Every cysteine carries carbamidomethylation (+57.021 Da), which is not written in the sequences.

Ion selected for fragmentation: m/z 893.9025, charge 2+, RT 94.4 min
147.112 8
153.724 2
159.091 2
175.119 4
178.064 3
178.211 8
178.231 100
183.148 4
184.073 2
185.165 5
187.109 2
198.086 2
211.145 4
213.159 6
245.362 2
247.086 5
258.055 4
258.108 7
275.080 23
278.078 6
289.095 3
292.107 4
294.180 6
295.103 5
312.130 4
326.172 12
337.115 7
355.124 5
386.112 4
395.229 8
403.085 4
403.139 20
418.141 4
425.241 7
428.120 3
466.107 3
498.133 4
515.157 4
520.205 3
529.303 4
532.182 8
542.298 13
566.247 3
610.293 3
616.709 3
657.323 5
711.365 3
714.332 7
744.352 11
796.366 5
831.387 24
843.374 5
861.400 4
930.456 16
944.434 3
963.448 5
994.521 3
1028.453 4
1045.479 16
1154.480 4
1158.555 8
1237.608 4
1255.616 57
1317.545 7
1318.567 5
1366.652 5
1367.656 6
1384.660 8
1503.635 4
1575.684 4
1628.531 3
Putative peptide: NCQEPLDVSSDFTFK
Match probability: 99%
Modifications: only the fixed ones
Calculated monoisotopic mass: 1785.7880 Da
Precursor error: +1.4 ppm
Intensity explained: 54%
Bonds covered: 13 of 14
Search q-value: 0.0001
Observed mass: 1785.790 Da
Assignments:
y_1 147.112
int(PL-CO) 183.148
int(VS) 187.109
int(PL) 211.145
a_2 247.086
b_2-NH3 258.055
int(QE) 258.108
b_2 275.080
int(CQ) 289.095
y_2 294.180
int(PLD) 326.172
b_3-NH3 386.112
y_3 395.229
b_3 403.139
int(CQE) 418.141
int(PLDV) 425.241
b_4-NH3 515.157
b_4 532.182
y_4 542.298
y_5 657.323
y_6 744.352
y_7 831.387
y_8 930.456
y_9-NH3 1028.453
y_9 1045.479
y_10 1158.555
y_11-H2O 1237.608
y_11 1255.616
y_12-H2O 1366.652
y_12-H2O+i 1367.656
y_12 1384.660
Probably co-isolated: VIAWYDNEWGYSQR (2+), giving y_1 175.119, b_2 213.159, y_5 610.293, y_9 1154.480, y_10 1317.545, y_11 1503.635

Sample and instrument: The analysed material came from Arabidopsis thaliana. Proteins were proteolysed with trypsin. Frag. method: HCD.